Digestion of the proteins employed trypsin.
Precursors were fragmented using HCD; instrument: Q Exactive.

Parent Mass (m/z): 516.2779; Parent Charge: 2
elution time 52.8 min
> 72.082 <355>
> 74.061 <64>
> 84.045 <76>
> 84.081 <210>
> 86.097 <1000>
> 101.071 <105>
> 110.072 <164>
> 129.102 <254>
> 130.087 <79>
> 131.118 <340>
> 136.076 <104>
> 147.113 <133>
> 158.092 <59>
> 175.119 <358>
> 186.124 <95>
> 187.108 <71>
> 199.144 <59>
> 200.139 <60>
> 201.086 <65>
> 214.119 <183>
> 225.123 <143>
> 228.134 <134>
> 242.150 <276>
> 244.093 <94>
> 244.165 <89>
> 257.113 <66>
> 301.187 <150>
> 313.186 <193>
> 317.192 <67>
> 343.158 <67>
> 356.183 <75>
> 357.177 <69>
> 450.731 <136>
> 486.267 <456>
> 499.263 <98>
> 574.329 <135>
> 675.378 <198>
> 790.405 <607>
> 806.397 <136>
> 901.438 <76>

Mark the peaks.
175.119 y1 +R
317.192 y3 +AA
574.329 y6 +GTV
675.378 y7 +T
790.405 y8 +D
242.150 b2 +LQ
357.177 b3 +D
158.092 y1-NH3
901.438 y9-NH3
450.731 y9-H2O 2+
225.123 b2-NH3
244.093 QD internal
72.082 imm(V)
74.061 imm(T)
84.045 imm(Q-NH3)
86.097 imm(L/I)
101.071 imm(Q)

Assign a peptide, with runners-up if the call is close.
1) LQDTGTVAAR (confidence 0.99)